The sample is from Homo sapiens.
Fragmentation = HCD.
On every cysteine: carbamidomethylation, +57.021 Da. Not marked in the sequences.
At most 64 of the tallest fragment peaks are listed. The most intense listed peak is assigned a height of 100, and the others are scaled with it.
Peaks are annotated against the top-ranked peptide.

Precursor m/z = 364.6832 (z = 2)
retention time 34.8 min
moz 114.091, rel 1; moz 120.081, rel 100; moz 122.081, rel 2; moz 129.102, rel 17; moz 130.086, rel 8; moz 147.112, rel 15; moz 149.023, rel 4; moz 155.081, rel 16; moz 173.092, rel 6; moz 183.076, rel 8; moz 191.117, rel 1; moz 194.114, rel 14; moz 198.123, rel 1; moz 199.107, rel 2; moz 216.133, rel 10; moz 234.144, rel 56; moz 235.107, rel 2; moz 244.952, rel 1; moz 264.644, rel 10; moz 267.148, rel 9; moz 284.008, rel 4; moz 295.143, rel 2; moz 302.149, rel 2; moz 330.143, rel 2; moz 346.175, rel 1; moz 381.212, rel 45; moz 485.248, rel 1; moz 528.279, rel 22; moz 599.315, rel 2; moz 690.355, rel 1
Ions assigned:
y1 +K 147.112
y2 +S 234.144
y3 +F 381.212
y4 +F 528.279
y4++ 264.644
y5 +A 599.315
y1-H2O 129.102
y1-NH3 130.086
y2-H2O 216.133
b2-H2O 183.076
b3-H2O 330.143
a2 173.092
FS internal 235.107
FF-CO internal 267.148
FF internal 295.143
imm F 120.081
Leading candidate: EAFFSK (99%)
Mods: none | Molecular formula: C35H49N7O10 | Error: -3.1 ppm | Share of listed intensity explained: 86% | Cleavages seen: 5 of 5 | Neutral mass: 727.352 Da | Stretches of unproven order: none